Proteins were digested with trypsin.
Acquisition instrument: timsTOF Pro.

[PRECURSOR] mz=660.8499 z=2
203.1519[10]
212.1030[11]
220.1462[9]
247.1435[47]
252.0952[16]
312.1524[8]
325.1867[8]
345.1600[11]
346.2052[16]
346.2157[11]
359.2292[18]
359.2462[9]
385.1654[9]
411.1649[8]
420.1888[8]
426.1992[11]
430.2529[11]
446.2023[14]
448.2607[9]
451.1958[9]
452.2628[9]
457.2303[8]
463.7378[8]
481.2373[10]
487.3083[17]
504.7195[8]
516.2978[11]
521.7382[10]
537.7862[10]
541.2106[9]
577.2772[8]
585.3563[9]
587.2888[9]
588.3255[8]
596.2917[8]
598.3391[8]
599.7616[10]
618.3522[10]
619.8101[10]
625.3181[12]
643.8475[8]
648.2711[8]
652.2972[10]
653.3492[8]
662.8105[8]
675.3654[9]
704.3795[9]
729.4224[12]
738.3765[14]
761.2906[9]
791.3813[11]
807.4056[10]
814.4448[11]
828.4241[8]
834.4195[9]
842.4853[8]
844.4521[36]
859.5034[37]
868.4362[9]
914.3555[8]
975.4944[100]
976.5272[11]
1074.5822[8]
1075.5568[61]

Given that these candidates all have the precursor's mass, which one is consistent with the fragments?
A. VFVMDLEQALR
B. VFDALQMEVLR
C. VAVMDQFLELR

A, namely VFVMDLEQALR.

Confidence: confident, 99%
Ion assignments: 359.2462 -> y3, 487.3083 -> y4, 729.4224 -> y6, 844.4521 -> y7, 975.4944 -> y8, 1074.5822 -> y9, 537.7862 -> y9++, 247.1435 -> b2, 346.2157 -> b3, 834.4195 -> b7, 598.3391 -> y5-H2O